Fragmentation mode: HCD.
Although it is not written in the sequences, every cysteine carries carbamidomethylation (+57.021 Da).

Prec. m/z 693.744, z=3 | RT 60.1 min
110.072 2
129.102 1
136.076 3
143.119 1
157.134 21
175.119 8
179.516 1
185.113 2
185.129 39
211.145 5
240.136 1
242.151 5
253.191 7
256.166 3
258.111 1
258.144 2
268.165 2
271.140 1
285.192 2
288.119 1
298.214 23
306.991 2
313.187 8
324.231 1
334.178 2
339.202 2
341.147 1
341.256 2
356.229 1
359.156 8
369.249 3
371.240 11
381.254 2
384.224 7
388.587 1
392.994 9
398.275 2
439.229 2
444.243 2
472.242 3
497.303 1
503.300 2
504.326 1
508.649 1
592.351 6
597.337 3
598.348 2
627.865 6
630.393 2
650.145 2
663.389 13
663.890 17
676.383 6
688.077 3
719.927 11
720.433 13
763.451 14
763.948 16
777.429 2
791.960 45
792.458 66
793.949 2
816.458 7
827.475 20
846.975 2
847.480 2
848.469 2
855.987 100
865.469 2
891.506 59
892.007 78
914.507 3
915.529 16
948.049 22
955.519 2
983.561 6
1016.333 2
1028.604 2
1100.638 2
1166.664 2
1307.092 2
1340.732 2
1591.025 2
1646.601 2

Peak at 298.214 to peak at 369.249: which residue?
The step is 71.035; alanine (A) has residue mass 71.037 and matches it.

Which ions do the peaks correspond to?
175.119 y1 +R
371.240 y3 +PV
597.337 y5 +PE
592.351 y10++
627.865 y11++ +A
663.389 y12++ +A
719.927 y13++ +L
763.451 y14++ +S
791.960 y15++ +G
827.475 y16++ +A
855.987 y17++ +G
891.506 y18++ +A
948.049 y19++ +L
983.561 y20++ +A
185.129 b2 +LA
298.214 b3 +L
369.249 b4 +A
497.303 b6 +GA
1166.664 y10-NH3
846.975 y17-H2O++
847.480 y17-NH3++
157.134 a2
341.256 a4
240.136 int GSL-H2O
242.151 int LAG
256.166 int ALA
258.144 int GSL
313.187 int ALAG
663.890 y12++ iso1
720.433 y13++ iso1
763.948 y14++ iso1
792.458 y15++ iso1
892.007 y18++ iso1

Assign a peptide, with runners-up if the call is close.
LALAGAGSLAAGFLLRPEPVR
Confidence: 99%
Also possible: none

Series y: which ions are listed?
y1, y3, y5, y10, y11, y12, y13, y14, y15, y16, y17, y18, y19 and y20.

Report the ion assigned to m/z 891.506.
That's y18++ at m/z 891.506, in other words the last 18 residues (AGAGSLAAGFLLRPEPVR), charge 2+.

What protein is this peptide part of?
Creatine kinase U-type, mitochondrial (CKMT1A, P12532), residues 18 to 38.

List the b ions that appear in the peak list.
b2, b3, b4 and b6.